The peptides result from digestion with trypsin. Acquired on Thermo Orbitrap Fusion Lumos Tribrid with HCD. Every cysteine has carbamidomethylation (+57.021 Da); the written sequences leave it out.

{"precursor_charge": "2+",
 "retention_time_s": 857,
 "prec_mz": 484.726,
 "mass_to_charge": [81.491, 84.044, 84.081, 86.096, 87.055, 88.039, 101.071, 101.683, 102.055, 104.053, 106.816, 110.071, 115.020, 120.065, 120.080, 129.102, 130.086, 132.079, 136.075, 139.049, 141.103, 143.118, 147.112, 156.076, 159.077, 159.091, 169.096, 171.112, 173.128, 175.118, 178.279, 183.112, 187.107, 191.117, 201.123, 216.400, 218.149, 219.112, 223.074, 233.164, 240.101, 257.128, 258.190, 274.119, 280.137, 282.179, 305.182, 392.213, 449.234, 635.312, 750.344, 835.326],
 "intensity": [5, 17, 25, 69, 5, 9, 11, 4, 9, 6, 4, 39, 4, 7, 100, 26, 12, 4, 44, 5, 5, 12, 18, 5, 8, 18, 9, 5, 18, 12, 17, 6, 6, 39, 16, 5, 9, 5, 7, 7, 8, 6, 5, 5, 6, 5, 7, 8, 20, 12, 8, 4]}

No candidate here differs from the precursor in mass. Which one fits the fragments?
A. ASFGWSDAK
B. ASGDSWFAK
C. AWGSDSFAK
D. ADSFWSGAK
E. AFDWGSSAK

(E)
Matches (b and y ions) = 3 for A, 3 for B, 2 for C, 2 for D and 8 for E.

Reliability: 99%
Labelled peaks: {"84.08": "K-NH3 immonium", "88.04": "D immonium", "120.08": "F immonium", "129.10": "y1-H2O", "130.09": "y1-NH3", "147.11": "y1", "159.09": "W immonium", "191.12": "a2", "201.12": "y2-NH3", "218.15": "y2", "219.11": "b2", "305.18": "y3", "392.21": "y4", "449.23": "y5", "635.31": "y6", "750.34": "y7"}